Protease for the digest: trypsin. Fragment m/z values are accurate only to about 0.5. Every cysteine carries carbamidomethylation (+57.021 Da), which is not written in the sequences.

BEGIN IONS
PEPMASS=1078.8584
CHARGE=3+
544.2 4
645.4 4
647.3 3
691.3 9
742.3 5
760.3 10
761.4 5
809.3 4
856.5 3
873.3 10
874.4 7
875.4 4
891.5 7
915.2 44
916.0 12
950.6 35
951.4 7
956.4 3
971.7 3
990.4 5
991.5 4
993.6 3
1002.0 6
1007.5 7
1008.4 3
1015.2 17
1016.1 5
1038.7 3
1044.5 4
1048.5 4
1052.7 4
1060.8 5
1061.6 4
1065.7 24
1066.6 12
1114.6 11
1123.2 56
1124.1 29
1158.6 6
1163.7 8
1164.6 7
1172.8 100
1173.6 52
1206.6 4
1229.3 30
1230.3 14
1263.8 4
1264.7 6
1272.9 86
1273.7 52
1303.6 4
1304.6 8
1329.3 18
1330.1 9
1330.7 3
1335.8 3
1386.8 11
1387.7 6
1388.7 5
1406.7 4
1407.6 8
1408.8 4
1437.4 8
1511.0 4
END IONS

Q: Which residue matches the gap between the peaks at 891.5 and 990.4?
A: The spacing of 98.9 matches valine (V), whose residue mass is 99.1.

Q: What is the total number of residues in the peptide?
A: 30 residues long.

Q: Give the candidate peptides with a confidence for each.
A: VDFTDISIVDTEAPDLDDLDGNVQSKPSTK
P(correct): 99%

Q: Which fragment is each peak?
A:
- 647.3: y6
- 915.2: y17(2+)
- 950.6: y18(2+)
- 1015.2: y19(2+)
- 1065.7: y20(2+)
- 1123.2: y21(2+)
- 1172.8: y22(2+)
- 1229.3: y23(2+)
- 1272.9: y24(2+)
- 1386.8: y26(2+)
- 1437.4: y27(2+)
- 1511.0: y28(2+)
- 691.3: b6
- 891.5: b8
- 990.4: b9
- 1206.6: b11
- 1335.8: b12
- 1406.7: b13
- 856.5: y8-H2O
- 760.3: b7-H2O
- 873.3: b8-H2O
- 1329.3: y25(2+) or b25-H2O(2+)
- 761.4: b7-H2O M+1

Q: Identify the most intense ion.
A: Peak at m/z 1172.8, assigned y22(2+): the last 22 residues (VDTEAPDLDDLDGNVQSKPSTK), charge 2+.

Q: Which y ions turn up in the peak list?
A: y6, y17, y18, y19, y20, y21, y22, y23, y24, y26, y27 and y28.